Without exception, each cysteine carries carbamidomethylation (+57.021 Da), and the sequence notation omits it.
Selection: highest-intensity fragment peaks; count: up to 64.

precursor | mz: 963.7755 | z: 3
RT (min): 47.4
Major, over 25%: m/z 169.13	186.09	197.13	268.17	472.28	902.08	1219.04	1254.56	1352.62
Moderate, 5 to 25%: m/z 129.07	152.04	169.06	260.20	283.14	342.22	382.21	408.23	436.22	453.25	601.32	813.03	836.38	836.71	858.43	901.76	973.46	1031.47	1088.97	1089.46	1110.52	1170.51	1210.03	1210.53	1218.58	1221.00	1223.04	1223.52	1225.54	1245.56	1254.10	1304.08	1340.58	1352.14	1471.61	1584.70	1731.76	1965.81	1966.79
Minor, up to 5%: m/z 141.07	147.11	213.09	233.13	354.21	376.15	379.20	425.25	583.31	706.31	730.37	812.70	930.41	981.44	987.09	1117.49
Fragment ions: {"y1 +K": 147.11, "y2 +L": 260.20, "y4 +PD": 472.28, "y5 +E": 601.32, "y6 +E": 730.37, "y7 +Q": 858.43, "y8 +D": 973.46, "y9 +H": 1110.52, "y10 +D": 1225.54, "y11 +D": 1340.58, "y12 +M": 1471.61, "y13 +L": 1584.70, "y14 +F": 1731.76, "y15^2+ +Q": 930.41, "y17^2+ +TT": 1031.47, "y18^2+ +N[+0.9840]": 1088.97, "y19^2+ +Y": 1170.51, "y20^2+ +P": 1219.04, "y21^2+ +A": 1254.56, "y22^2+ +V": 1304.08, "y23^2+ +P": 1352.62, "y23^3+": 902.08, "b2 +GQ": 186.09, "b3 +P": 283.14, "b4 +V": 382.21, "b5 +A": 453.25, "y5-H2O": 583.31, "y20-H2O^2+": 1210.03, "y20-NH3^2+": 1210.53, "y21-H2O^2+": 1245.56, "b2-NH3": 169.06, "b5-NH3": 436.22, "a4": 354.21, "a5": 425.25, "int(PV-CO)": 169.13, "int(PV)": 197.13, "int(PD)": 213.09, "int(PVA)": 268.17, "int(PYN[+0.9840])": 376.15, "int(PYN[+0.9840]TTQ)": 706.31}
Best candidate: GQPVAPYN[+0.9840]TTQFLMDDHDQEEPDLK - 95%
PTMs: deamidation on N8; Share of listed intensity explained: 78%; Protein match: Protein HEXIM1 (HEXIM1, O94992); Residues the ladder does not order: G1-Q2, P22-D23

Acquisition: Taxon: Homo sapiens. Cleavage enzyme: trypsin. Fragmentation | HCD.